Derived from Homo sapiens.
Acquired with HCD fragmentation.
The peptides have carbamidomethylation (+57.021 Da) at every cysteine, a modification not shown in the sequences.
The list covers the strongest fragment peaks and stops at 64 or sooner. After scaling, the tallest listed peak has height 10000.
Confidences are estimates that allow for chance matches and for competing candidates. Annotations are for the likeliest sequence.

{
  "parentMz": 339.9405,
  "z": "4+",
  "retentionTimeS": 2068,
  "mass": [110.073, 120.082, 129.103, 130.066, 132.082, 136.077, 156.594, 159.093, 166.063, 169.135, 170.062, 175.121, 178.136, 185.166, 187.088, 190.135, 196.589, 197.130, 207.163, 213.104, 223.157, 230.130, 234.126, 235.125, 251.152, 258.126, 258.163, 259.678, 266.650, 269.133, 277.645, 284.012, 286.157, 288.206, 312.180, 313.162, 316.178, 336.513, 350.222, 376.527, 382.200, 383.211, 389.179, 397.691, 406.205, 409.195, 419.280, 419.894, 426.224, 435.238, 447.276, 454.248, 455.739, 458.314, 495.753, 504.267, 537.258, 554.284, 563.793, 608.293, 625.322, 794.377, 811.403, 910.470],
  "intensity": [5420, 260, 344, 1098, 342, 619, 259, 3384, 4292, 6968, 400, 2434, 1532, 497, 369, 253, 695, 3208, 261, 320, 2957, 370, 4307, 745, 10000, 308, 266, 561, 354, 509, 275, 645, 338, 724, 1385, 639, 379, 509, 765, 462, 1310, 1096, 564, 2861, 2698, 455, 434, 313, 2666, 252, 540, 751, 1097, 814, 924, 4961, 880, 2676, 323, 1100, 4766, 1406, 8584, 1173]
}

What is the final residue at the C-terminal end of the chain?
Arginine, i.e. R.

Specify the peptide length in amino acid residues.
The peptide is 11 residues long.

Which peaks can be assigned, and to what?
| m/z | ion |
|---|---|
| 175.121 | y1 |
| 312.180 | y2 |
| 156.594 | y2++ |
| 426.224 | y3 |
| 554.284 | y4 |
| 277.645 | y4++ |
| 625.322 | y5 |
| 313.162 | y5++ |
| 811.403 | y6 |
| 406.205 | y6++ |
| 910.470 | y7 |
| 455.739 | y7++ |
| 504.267 | y8++ |
| 336.513 | y8+++ |
| 382.200 | y9+++ |
| 419.894 | y10+++ |
| 350.222 | b3 |
| 447.276 | b4 |
| 409.195 | y3-NH3 |
| 537.258 | y4-NH3 |
| 269.133 | y4-NH3++ |
| 608.293 | y5-NH3 |
| 794.377 | y6-NH3 |
| 397.691 | y6-NH3++ |
| 495.753 | y8-NH3++ |
| 185.166 | a2 |
| 419.280 | a4 |
| 169.135 | int. PV-CO |
| 197.130 | int. PV |
| 223.157 | int. LH-CO |
| 230.130 | int. WA-CO |
| 251.152 | int. LH |
| 258.126 | int. WA |
| 258.163 | int. VW-CO |
| 286.157 | int. VW |
| 383.211 | int. PVW |
| 454.248 | int. PVWA |
| 110.073 | immonium H |
| 159.093 | immonium W |

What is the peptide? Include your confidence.
VLHPVWAQNHR
Match confidence: 0.99
Lower-ranked matches: nothing close

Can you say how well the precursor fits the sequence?
The deviation from the calculated m/z of 339.9375 is +8.7 ppm.

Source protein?
N-formyl peptide receptor 2 (FPR2, P25090), residues 127 to 137.

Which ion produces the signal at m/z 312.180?
That's y2 at m/z 312.180, in other words the last 2 residues (HR), charge 1+.

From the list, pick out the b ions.
b3 and b4.